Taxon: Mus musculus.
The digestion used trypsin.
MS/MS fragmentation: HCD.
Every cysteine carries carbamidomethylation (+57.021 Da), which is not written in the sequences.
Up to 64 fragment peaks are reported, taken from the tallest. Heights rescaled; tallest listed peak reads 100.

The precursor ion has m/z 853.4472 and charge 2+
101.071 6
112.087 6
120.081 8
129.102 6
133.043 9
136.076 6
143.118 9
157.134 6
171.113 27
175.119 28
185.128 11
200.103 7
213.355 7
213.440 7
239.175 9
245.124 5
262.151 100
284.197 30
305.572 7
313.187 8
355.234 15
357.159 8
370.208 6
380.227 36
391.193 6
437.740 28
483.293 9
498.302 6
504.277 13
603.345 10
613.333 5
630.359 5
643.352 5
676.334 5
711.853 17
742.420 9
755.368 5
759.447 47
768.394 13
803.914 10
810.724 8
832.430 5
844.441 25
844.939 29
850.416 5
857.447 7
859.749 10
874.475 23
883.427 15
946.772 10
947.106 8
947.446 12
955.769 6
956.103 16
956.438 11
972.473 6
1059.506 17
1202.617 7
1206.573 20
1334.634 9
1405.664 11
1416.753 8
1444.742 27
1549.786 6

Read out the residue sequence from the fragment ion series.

Charge 2+ and m/z 853.4472 put the neutral mass of the precursor at 1704.880 Da.

We read the y series from the C-terminus, starting from water plus a proton (19.018):
y1 175.119: +156.101 = R
y2 262.151: +87.032 = S
y3 391.193: +129.042 = E
y4 504.277: +113.084 = L/I
y6 759.447: +255.170 = perhaps R + V (order unknown)
y7 874.475: +115.028 = D
MH+ exceeds the last y ion by 831.41, corresponding to a gap (residues unknown)

Take a proton (1.007) as the start and read the b series from the N-terminus:
b2 171.113: +170.106 = perhaps A + V, or G + L/I (order unknown)
b3 284.197: +113.084 = L/I
b4 355.234: +71.037 = A
b5 483.293: +128.059 = Q
b6 630.359: +147.066 = F
b ion 947.446: +317.087 = a gap (residues unknown)
b ion 1202.617: +255.171 = perhaps R + V (order unknown)
b ion 1444.742: +242.125 = perhaps E + L/I, or K + N (order unknown)
Delta mass, final b ion to full peptide (MH+ minus water): 243.13 = perhaps D + K, or R + S (order unknown)

The complement of y 874.475 lies 202.06 from b 630.359: perhaps A + M, or D + S (order unknown)

These singly charged ions give only part of the sequence: <gap 170.106>LAQF<gap 202.06>D<gap 255.171>LESR. Read L as L or I.

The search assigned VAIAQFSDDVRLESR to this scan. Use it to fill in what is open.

170.106: VA, 170.106 by calculation
202.06: SD, 202.059 by calculation
255.171: VR, 255.170 by calculation
Total: 1704.879 Da calculated, 1704.880 Da from the precursor.

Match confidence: 99%
Fragment annotation: 101.07: immonium Q, 112.09: immonium R-NH3, 120.08: immonium F, 143.12: a2, 157.13: internal-AI-CO, 171.11: b2, 175.12: y1, 185.13: internal-AI, 200.10: internal-AQ, 245.12: y2-NH3, 262.15: y2, 284.20: b3, 313.19: internal-IAQ, 355.23: b4, 391.19: y3, 437.74: y7++, 483.29: b5, 498.30: internal-VRLE, 504.28: y4, 613.33: b6-NH3, 630.36: b6, 643.35: y5-NH3, 676.33: y11++, 711.85: y12++, 742.42: y6-NH3, 759.45: y6, 768.39: y13++, 803.91: y14++, 844.44: precursor-H2O++, 844.94: precursor-NH3++, 857.45: y7-NH3, 874.48: y7, 947.45: b9, 972.47: y8-NH3, 1059.51: y9-NH3, 1202.62: b11, 1206.57: y10-NH3, 1334.63: y11-NH3, 1405.66: y12-NH3, 1416.75: a13, 1444.74: b13